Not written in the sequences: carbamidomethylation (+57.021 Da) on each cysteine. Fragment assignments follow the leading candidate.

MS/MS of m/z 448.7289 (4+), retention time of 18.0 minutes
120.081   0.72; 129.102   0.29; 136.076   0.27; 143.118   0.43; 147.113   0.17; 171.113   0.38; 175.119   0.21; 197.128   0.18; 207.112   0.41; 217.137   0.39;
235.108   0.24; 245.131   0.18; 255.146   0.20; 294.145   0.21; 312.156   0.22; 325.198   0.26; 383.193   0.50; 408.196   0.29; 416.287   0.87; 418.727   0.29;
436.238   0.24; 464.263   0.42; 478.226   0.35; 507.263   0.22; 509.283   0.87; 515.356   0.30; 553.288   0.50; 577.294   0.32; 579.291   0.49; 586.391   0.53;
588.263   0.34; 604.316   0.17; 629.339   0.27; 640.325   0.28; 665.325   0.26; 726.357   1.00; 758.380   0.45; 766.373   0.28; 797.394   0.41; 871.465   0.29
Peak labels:
m/z 147.113: y1 +K
m/z 629.339: y4 +YYR
m/z 758.380: y5 +E
m/z 871.465: y6 +L
m/z 436.238: y6++
m/z 553.288: y8++ +SF
m/z 588.263: b6
m/z 129.102: y1-H2O
m/z 120.081: Imm-F
m/z 136.076: Imm-Y
Sequence: KADGSEVSFLEYYRK (0.90)
Formula: C81H122N20O26
Error: +1.4 ppm
Explained intensity: 24%
Bonds covered: 6 of 14
Protein's organism: Mus musculus
Precursor neutral mass: 1790.886 Da
Order not shown by the fragments: K1-E6, S8-F9, Y12-R14
Looks chimeric with: VAFDFAAR (2+), giving b2 171.113, y1 175.119, y4 464.263, y5 579.291, y6 726.357, y7 797.394

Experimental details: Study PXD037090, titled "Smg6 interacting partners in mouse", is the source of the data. The origin of the sample is Mus musculus. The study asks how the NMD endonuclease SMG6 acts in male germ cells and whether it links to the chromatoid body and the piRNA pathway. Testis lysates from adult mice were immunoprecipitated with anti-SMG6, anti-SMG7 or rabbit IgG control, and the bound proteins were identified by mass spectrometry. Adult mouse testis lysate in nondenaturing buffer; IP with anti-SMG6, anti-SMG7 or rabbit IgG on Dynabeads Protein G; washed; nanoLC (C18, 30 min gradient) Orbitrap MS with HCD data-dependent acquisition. Sample conditions: material: chromatoid body from testis; genotype: Smg6 germ-cell conditional knockout (Ngn3-Cre); extract: DDX4 immunoprecipitation (chromatoid body isolation). The sample was digested using trypsin. MS/MS on LTQ Orbitrap Elite, fragmentation by HCD.